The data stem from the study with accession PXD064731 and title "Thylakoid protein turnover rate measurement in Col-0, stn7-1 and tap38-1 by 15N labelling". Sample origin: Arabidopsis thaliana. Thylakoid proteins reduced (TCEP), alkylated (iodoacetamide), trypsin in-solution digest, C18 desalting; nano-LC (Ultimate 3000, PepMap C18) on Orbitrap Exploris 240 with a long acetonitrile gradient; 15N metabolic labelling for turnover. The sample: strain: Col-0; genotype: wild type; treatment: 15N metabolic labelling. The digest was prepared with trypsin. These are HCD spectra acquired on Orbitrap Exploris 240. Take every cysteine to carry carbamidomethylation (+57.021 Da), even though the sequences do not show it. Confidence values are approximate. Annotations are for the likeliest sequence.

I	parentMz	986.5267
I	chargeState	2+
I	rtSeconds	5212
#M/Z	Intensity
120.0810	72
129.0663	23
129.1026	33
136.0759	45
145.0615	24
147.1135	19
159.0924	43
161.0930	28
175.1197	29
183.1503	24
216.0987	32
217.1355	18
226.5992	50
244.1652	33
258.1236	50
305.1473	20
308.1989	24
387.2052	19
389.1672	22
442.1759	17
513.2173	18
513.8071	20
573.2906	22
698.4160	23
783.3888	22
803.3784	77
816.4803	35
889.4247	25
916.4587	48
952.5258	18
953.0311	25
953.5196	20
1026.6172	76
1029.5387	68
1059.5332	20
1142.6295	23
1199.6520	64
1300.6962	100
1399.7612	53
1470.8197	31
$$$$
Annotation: 1300.6962 [y(11)], 803.3784 [y(6)], 1029.5387 [y(8)], 1199.6520 [y(10)], 1399.7612 [y(12)], 258.1236 [b(2)], 916.4587 [y(7)], 159.0924 [imm. W], 1470.8197 [y(13)], 175.1197 [y(1)], 1142.6295 [y(9)], 389.1672 [b(3)], 573.2906 [b(5)], 387.2052 [internal AMLA]
Interpretation: WAMLAVTGIIIPECLER 99%
Modified residues: only the fixed ones
Formula: C89H146N22O24S2
Cleavages seen: 11 of 16
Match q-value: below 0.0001
Precursor neutral mass: 1971.039 Da